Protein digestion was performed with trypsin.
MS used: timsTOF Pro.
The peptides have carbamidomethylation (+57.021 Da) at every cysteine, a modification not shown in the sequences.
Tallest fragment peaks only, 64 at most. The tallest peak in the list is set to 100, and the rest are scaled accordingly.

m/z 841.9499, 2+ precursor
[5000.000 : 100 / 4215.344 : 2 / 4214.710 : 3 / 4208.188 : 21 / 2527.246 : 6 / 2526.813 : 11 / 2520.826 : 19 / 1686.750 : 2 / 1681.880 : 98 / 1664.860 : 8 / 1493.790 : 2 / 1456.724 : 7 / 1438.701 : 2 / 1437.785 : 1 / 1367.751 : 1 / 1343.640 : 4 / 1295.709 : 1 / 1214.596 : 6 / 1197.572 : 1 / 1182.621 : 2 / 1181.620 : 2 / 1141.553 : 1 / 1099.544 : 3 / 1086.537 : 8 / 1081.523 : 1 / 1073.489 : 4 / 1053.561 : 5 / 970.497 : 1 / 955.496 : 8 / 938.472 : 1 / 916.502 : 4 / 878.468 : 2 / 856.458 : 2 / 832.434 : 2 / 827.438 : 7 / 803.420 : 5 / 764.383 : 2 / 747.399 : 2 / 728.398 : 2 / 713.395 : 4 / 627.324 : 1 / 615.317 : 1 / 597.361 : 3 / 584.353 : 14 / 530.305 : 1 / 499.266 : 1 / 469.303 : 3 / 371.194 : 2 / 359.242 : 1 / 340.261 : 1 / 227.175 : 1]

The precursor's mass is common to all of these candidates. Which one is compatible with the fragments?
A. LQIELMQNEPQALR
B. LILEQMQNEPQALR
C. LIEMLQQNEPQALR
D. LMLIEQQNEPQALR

LILEQMQNEPQALR, choice B.

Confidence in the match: secure
Fragment matches:
227.18: b2
340.26: b3
359.24: y3
371.19: int LEQ
469.30: b4
584.35: y5
597.36: b5
713.40: y6
728.40: b6
827.44: y7
856.46: b7
938.47: y8-NH3
955.50: y8
970.50: b8
1086.54: y9
1099.54: b9
1197.57: y10-NH3
1214.60: y10
1343.64: y11
1438.70: y12-H2O
1456.72: y12